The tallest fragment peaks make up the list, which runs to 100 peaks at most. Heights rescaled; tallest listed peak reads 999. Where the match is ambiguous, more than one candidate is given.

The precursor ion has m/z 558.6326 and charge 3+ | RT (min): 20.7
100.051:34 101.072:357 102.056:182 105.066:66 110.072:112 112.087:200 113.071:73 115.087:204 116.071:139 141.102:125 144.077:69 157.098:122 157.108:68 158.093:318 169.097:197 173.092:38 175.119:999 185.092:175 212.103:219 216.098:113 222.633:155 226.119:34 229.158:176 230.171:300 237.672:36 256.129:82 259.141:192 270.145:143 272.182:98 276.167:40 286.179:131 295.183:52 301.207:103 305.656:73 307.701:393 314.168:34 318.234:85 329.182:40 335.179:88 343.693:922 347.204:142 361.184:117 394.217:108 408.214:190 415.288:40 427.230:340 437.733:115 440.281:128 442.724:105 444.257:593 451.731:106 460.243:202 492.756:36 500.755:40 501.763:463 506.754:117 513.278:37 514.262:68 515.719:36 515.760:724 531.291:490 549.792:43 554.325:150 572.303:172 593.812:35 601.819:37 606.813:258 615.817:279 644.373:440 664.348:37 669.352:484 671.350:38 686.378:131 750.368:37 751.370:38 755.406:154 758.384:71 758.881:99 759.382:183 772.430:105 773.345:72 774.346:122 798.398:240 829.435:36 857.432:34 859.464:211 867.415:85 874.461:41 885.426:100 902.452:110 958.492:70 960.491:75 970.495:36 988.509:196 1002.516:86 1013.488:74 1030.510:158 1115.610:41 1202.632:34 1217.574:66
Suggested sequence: (+229.16)-ARNDESQLSPATR
Chance of being right: 0.99
Theoretical neutral mass: 1672.8696 Da | Precursor mass error: +3.8 ppm | Bonds covered: 12 of 12 | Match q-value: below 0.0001 | Protein match: Plectin (Plec, Q9QXS1) | Protein positions: 720-732 | Measured neutral mass: 1672.876 Da | Order not fixed by the main ion series: none
Assigned peaks:
101.072 → Imm-Q
102.056 → Imm-E
112.087 → Imm-R-NH3
141.102 → PA-CO internal
157.098 → SP-CO internal
157.108 → y1-H2O
158.093 → y1-NH3
169.097 → PA internal
173.092 → AT internal
175.119 → y1
185.092 → SP internal
216.098 → SQ internal
222.633 → y4(2+)
229.158 → b2(2+)
230.171 → cleaved tag
256.129 → SPA internal
259.141 → y2-NH3
270.145 → PAT internal
276.167 → y2
286.179 → b3(2+)
301.207 → b1
329.182 → SQL internal
335.179 → b4-NH3(2+)
343.693 → b4(2+)
347.204 → y3
408.214 → b5(2+)
427.230 → y4-NH3
440.281 → b2-NH3
442.724 → b6-H2O(2+)
444.257 → y4
451.731 → b6(2+)
506.754 → b7-H2O(2+)
513.278 → y5-H2O
514.262 → y5-NH3
515.760 → b7(2+)
531.291 → y5
554.325 → b3-NH3
572.303 → b8(2+)
606.813 → b9-H2O(2+)
615.817 → b9(2+)
644.373 → y6
664.348 → b10(2+)
669.352 → b4-NH3
686.378 → b4
755.406 → y7-NH3
772.430 → y7
798.398 → b5-NH3
859.464 → y8
874.461 → a6
885.426 → b6-NH3
902.452 → b6
970.495 → y9-H2O
988.509 → y9
1002.516 → a7
1013.488 → b7-NH3
1030.510 → b7
1217.574 → y11

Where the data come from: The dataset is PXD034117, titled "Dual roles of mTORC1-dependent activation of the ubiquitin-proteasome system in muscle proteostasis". In terms of species, the sample is from Mus musculus. Experimental condition: material: skeletal muscle. Proteins were cut into peptides with trypsin. Note that the instrument was Q Exactive HF.